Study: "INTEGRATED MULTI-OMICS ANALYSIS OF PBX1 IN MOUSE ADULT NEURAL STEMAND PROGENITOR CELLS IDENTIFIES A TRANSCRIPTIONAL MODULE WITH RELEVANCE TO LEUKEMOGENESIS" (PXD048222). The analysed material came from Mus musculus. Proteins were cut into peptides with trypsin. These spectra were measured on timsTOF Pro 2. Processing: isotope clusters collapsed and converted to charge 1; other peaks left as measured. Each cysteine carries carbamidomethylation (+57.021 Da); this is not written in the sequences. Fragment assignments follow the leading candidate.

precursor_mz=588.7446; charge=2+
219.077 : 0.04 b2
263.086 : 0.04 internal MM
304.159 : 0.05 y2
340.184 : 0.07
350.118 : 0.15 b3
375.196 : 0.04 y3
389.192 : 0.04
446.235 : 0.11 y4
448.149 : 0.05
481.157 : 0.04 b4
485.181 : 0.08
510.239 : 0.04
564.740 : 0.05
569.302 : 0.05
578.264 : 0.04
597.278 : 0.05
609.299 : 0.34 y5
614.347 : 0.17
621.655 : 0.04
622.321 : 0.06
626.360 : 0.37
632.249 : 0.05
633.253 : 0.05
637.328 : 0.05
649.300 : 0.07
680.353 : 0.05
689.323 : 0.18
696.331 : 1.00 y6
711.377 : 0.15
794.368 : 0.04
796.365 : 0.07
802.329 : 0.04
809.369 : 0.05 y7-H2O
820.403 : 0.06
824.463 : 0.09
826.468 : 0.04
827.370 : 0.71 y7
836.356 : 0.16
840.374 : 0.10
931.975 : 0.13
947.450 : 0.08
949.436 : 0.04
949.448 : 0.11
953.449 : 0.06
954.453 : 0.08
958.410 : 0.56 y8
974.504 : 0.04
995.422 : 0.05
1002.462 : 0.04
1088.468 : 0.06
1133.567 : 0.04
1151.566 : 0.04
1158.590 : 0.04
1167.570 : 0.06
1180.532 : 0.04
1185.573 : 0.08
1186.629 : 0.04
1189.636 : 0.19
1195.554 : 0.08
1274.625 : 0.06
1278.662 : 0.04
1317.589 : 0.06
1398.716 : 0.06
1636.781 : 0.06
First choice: SMMMSYAAER - 99%
PTMs: none | Formula: C47H77N13O16S3 | Mass error: -2.3 ppm | Intensity explained: 45% | Bonds covered: 7 of 9 | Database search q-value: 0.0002 | Protein match: Protein SON (Son, Q9QX47) | Residues: 993-1002 | Precursor neutral mass: 1175.475 Da | Order taken from the database: S1-M2, E9-R10